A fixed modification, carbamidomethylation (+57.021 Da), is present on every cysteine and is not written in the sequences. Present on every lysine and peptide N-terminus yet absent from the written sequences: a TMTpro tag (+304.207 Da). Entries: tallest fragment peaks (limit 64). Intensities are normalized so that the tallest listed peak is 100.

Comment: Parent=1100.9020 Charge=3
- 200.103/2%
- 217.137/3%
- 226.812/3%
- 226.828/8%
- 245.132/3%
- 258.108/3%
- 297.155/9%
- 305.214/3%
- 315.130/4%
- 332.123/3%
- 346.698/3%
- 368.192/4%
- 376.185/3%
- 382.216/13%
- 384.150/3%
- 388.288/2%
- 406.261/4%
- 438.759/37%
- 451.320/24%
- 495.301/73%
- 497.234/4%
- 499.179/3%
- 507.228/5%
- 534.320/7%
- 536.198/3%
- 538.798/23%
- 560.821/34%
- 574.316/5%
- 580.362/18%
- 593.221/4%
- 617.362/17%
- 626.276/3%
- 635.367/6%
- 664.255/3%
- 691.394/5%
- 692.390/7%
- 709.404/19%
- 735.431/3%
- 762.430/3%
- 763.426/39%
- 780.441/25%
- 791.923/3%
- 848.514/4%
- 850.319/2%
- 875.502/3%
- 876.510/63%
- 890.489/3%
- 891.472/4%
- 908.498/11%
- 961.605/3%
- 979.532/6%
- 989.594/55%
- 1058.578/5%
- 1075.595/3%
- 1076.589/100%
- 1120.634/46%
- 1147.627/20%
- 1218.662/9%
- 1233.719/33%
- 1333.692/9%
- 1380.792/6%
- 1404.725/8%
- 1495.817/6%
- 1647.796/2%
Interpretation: TQTGALIMIFDSADGAADAAPAQAEEK 99%
Modifications: only the fixed ones
Molecular formula: C130[13C]14H232N32[15N]4O49S
Monoisotopic mass: 3299.6841 Da
Error: +0.0 ppm
Share of listed intensity explained: 76%
Observed mass: 3299.684 Da
Stretches of unproven order: S12-A16
Peak annotations: 200.103 = internal AQ, 217.137 = internal IM-28, 245.132 = internal IM, 258.108 = internal AAD, 297.155 = internal PAQ, 305.214 = intact tag, 315.130 = internal ADGA, 368.192 = internal APAQ, 376.185 = internal IFD, 406.261 = b1, 451.320 = y1, 497.234 = internal PAQAE, 507.228 = internal MIFD, 534.320 = b2, 538.798 = y7^2+, 574.316 = y8^2+, 580.362 = y2, 617.362 = b3-18, 626.276 = internal PAQAEE, 635.367 = b3, 691.394 = y3-18, 692.390 = b4, 709.404 = y3, 735.431 = a5, 762.430 = y4-18, 763.426 = b5, 780.441 = y4, 848.514 = a6, 876.510 = b6, 890.489 = y5-18, 891.472 = y5-17, 908.498 = y5, 961.605 = a7, 979.532 = y6, 989.594 = b7, 1058.578 = y7-18, 1076.589 = y7, 1120.634 = b8, 1147.627 = y8, 1218.662 = y9, 1233.719 = b9, 1333.692 = y10, 1380.792 = b10, 1404.725 = y11, 1495.817 = b11

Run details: The proteins were cleaved with trypsin. The experiment used Orbitrap Fusion Lumos as its mass spectrometer.